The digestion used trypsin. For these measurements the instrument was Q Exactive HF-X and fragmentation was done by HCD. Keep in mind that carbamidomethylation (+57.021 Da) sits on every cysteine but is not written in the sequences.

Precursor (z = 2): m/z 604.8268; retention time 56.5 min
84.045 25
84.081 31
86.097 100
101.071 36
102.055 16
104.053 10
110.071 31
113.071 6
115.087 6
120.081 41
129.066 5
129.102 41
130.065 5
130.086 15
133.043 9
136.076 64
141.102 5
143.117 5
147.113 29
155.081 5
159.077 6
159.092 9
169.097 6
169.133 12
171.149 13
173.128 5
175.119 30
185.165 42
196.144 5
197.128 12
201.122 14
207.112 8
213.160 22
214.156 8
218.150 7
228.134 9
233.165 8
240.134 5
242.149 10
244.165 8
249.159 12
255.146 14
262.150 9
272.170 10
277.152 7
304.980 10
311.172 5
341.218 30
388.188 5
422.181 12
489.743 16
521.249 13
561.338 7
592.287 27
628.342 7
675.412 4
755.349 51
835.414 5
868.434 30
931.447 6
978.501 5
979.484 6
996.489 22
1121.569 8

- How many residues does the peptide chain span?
  Residues: 10.

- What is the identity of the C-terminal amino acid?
  R, arginine.

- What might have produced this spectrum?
  LVQLYAVCSR (confidence 99%)

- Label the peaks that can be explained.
  175.119: y1
262.150: y2
422.181: y3
521.249: y4
592.287: y5
755.349: y6
868.434: y7
996.489: y8
213.160: b2
341.218: b3
489.743: y8-18^2+
185.165: a2
214.156: QL-28 internal
228.134: VQ internal
242.149: QL internal
249.159: LY-28 internal
277.152: LY internal
84.045: immonium Q-17
86.097: immonium L/I
101.071: immonium Q
133.043: immonium C(cam)
136.076: immonium Y

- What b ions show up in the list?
  b2 and b3.

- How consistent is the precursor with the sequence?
  By calculation the m/z is 604.8264, which means an error of +0.6 ppm.